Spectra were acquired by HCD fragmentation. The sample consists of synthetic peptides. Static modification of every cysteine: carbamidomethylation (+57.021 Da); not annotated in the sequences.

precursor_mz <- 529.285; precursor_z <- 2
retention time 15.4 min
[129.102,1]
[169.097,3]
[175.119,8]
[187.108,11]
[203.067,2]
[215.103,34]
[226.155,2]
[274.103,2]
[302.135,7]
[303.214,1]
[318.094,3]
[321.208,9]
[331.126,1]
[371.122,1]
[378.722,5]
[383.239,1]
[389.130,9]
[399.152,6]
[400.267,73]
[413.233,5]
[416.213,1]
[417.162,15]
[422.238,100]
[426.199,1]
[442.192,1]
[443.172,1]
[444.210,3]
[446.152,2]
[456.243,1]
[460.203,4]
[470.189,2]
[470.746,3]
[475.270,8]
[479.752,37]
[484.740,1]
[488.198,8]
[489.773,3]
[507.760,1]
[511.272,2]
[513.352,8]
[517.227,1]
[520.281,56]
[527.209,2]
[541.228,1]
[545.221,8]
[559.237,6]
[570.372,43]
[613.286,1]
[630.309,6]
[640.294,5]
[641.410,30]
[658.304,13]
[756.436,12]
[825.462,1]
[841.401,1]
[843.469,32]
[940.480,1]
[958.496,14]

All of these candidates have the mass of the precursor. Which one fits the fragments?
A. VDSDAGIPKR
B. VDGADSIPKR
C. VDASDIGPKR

Best fit: A
For the b and y ions, the match counts are 19 for A, 11 for B and 11 for C.

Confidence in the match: 99%
Interpreted peaks: 175.119 is y1, 187.108 is a2, 203.067 is int. DS, 215.103 is b2, 226.155 is int. PK, 274.103 is int. SDA, 302.135 is b3, 303.214 is y2, 318.094 is int. DSD, 321.208 is y6 2+, 331.126 is int. SDAG, 378.722 is y7 2+, 383.239 is y3-NH3, 389.130 is int. DSDA, 399.152 is b4-H2O, 400.267 is y3, 413.233 is y8-H2O 2+, 417.162 is b4, 422.238 is y8 2+, 460.203 is a5, 470.189 is b5-H2O, 470.746 is y9-H2O 2+, 479.752 is y9 2+, 488.198 is b5, 513.352 is y4, 517.227 is a6, 520.281 is precursor-H2O 2+, 527.209 is b6-H2O, 545.221 is b6, 570.372 is y5, 630.309 is a7, 640.294 is b7-H2O, 641.410 is y6, 658.304 is b7, 756.436 is y7, 825.462 is y8-H2O, 843.469 is y8, 940.480 is y9-H2O, 958.496 is y9